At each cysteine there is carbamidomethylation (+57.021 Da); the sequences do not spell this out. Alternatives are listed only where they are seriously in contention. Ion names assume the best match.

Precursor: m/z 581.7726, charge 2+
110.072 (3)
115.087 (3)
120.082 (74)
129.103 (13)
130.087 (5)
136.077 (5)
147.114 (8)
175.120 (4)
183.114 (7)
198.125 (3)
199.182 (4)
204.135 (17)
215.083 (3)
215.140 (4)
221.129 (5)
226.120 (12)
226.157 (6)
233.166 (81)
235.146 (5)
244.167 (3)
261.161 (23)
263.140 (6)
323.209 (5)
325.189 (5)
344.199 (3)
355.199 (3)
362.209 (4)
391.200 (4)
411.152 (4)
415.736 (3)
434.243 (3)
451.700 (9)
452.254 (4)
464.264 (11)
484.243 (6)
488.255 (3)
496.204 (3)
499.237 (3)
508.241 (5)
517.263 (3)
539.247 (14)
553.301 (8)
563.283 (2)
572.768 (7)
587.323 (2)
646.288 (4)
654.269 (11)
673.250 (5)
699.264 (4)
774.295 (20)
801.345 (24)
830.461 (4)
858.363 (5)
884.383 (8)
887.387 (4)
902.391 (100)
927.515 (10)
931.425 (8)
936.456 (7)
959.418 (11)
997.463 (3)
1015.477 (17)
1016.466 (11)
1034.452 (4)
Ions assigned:
147.114,y1 +K
204.135,y2 +G
517.263,y5 +SPE
654.269,y6 +D(na)
801.345,y7 +F
902.391,y8 +T
451.700,y8^2
1015.477,y9 +L
508.241,y9^2
261.161,b2 +FL
362.209,b3 +T
646.288,b5 +FD(na)
959.418,b8 +SPE
129.103,y1-18
130.087,y1-17
884.383,y8-18
997.463,y9-18
499.237,y9-18^2
344.199,b3-18
233.166,a2
931.425,a8
572.768,p-18^2
215.140,internal-LT
120.082,immonium F
Peptide call: FLTFDSPEGK with a sodium ion in place of a proton (+21.982 Da); the site is not settled
Estimated confidence: very likely, 90%
Taxon: Homo sapiens
Precursor neutral mass: 1161.531 Da

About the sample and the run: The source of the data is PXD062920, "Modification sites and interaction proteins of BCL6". Sample source (organism): Homo sapiens. Sample details: material: BCL6 immunocomplex gel band; extract: BCL6 immunoprecipitation, in-gel trypsin digest; treatment: bait: BCL6. Protease used: trypsin. The instrument in this experiment was Orbitrap Fusion Lumos; ions were fragmented by HCD.